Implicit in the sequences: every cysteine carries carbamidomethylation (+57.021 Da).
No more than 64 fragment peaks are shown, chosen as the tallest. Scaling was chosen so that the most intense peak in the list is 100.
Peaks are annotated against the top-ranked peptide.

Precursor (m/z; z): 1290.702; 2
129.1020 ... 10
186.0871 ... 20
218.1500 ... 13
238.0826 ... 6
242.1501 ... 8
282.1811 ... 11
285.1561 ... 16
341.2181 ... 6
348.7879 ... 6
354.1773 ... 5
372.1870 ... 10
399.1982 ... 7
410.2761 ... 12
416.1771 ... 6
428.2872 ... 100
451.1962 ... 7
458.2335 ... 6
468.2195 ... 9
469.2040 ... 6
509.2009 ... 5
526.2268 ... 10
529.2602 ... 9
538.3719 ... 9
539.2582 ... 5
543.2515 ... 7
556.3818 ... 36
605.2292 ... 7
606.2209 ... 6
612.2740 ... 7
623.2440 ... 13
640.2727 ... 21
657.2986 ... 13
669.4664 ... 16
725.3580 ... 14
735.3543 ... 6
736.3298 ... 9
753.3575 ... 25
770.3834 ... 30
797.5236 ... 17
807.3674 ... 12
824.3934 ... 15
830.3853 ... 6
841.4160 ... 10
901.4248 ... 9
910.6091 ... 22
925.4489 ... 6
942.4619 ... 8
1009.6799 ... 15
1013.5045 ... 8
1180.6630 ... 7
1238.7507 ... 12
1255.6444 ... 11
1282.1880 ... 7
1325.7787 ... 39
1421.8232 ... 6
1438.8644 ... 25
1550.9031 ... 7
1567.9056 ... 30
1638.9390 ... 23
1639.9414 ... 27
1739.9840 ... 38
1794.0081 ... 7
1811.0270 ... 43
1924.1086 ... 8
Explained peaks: 218.1500 is y2 +AK, 428.2872 is y4 +PL, 556.3818 is y5 +K, 669.4664 is y6 +L, 797.5236 is y7 +Q, 910.6091 is y8 +L, 1009.6799 is y9 +V, 1238.7507 is y11 +ND, 1325.7787 is y12 +S, 1438.8644 is y13 +I, 1567.9056 is y14 +E, 1638.9390 is y15 +A, 1739.9840 is y16 +T, 1811.0270 is y17 +A, 1924.1086 is y18 +I, 186.0871 is b2 +AN, 285.1561 is b3 +V, 372.1870 is b4 +S, 543.2515 is b6 +NG, 657.2986 is b7 +N, 770.3834 is b8 +I, 841.4160 is b9 +A, 942.4619 is b10 +T, 1013.5045 is b11 +A, 129.1020 is y1-H2O, 410.2761 is y4-H2O, 1794.0081 is y17-NH3, 354.1773 is b4-H2O, 468.2195 is b5-H2O, 469.2040 is b5-NH3, 526.2268 is b6-NH3, 640.2727 is b7-NH3, 753.3575 is b8-NH3, 824.3934 is b9-NH3, 1282.1880 is prec-NH3++, 242.1501 is int. LQ, 282.1811 is int. PLA, 341.2181 is int. VLQ, 399.1982 is int. NGNI, 416.1771 is int. SNDV, 1639.9414 is y15 iso1
Proposed peptide: ANVSNGNIATAEISNDVLQLKPLAK
Assignment confidence: 0.99
PTMs: none
Formula: C111H190N32O38
Monoisotopic mass: 2579.3919 Da
Bond coverage: 19 of 24
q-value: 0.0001
Measured neutral mass: 2579.389 Da
Residues the ladder does not order: A1-N2, N5-G6, N15-D16, P22-L23, A24-K25

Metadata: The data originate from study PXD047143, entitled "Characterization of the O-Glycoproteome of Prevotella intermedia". This one is from Prevotella intermedia ATCC 25611 = DSM 20706. Conditions of this sample: strain: ATCC 25611. Digested with trypsin. MS/MS acquired on Orbitrap Fusion Lumos.